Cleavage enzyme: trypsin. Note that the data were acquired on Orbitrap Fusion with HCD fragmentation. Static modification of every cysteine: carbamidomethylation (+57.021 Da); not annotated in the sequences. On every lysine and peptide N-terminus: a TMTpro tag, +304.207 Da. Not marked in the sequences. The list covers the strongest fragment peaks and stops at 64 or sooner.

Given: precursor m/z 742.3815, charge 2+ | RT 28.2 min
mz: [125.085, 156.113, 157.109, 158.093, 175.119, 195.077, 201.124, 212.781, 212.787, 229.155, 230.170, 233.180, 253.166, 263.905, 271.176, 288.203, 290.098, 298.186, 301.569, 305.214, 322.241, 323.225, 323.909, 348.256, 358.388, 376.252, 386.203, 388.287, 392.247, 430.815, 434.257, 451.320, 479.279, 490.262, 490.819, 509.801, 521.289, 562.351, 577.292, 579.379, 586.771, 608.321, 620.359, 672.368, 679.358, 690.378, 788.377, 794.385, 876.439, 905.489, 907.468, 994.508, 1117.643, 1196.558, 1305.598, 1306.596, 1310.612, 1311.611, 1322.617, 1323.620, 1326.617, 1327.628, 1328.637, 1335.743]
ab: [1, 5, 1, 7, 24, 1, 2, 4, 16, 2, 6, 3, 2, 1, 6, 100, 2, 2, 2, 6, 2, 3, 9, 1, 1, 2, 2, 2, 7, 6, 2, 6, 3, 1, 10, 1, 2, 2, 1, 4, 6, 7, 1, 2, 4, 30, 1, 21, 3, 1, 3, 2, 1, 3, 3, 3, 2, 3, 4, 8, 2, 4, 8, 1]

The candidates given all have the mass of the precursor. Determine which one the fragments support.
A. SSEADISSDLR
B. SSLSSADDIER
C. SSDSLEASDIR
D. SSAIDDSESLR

Result: A, SSEADISSDLR.

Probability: 0.99
Labelled peaks: 175.119 is y1, 288.203 is y2, 490.262 is y4, 577.292 is y5, 690.378 is y6, 876.439 is y8, 392.247 is b1, 479.279 is b2, 608.321 is b3, 679.358 is b4, 794.385 is b5, 907.468 is b6, 994.508 is b7, 1196.558 is b9, 157.109 is y1-H2O, 158.093 is y1-NH3, 271.176 is y2-NH3, 386.203 is y3-NH3, 672.368 is y6-H2O, 788.377 is y7-NH3, 201.124 is int(IS), 290.098 is int(SSD), 305.214 is cleaved tag